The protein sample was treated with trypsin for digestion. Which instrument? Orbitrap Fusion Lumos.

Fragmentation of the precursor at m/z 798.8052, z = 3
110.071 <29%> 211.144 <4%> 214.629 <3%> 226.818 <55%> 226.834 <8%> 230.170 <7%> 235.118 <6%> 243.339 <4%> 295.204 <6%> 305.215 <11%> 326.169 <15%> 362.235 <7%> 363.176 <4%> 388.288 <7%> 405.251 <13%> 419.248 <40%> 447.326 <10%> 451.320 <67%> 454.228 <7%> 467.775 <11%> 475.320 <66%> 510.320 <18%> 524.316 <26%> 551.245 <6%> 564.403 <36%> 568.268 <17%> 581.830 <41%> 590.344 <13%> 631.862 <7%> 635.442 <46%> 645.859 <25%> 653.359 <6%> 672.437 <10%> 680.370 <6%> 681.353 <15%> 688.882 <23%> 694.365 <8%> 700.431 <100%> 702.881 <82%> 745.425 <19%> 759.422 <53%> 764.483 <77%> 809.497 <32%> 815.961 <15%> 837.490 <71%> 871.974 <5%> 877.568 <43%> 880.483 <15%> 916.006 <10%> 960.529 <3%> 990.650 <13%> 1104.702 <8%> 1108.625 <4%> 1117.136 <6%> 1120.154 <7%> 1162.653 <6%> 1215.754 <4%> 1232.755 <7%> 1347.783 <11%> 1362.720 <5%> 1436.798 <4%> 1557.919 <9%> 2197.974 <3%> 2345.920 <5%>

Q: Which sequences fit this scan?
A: [TMTpro]-GLPQHPIDQNLIEALK[TMTpro]
Assignment confidence: 0.99

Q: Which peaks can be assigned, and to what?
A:
y(1)	451.320
y(2)	564.403
y(3)	635.442
y(4)	764.483
y(5)	877.568
y(6)	990.650
y(7)	1104.702
y(8)	1232.755
y(9)	1347.783
y(11)	1557.919
b(1)	362.235
b(2)	475.320
b(4)	700.431
b(5)	837.490
b(5)²⁺	419.248
b(6)²⁺	467.775
b(7)²⁺	524.316
b(8)	1162.653
b(8)²⁺	581.830
b(9)²⁺	645.859
b(10)²⁺	702.881
b(11)²⁺	759.422
b(12)²⁺	815.961
b(13)²⁺	880.483
b(14)²⁺	916.006
b(10)-NH3²⁺	694.365
b(13)-NH3²⁺	871.974
a(2)	447.326
a(4)	672.437
a(5)	809.497
internal-LP	211.144
internal-HP	235.118
internal-PID	326.169
internal-PQH	363.176
internal-PIDQ	454.228
internal-PIDQN	568.268
internal-PIDQNL	681.353
immonium H	110.071
cleaved tag	305.215

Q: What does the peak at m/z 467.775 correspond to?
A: At m/z 467.775: b(6)²⁺, corresponding to the first 6 residues (GLPQHP), charge 2+.

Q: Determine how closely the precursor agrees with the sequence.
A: The theoretical value, m/z 798.8049, yields a relative error of +0.4 ppm.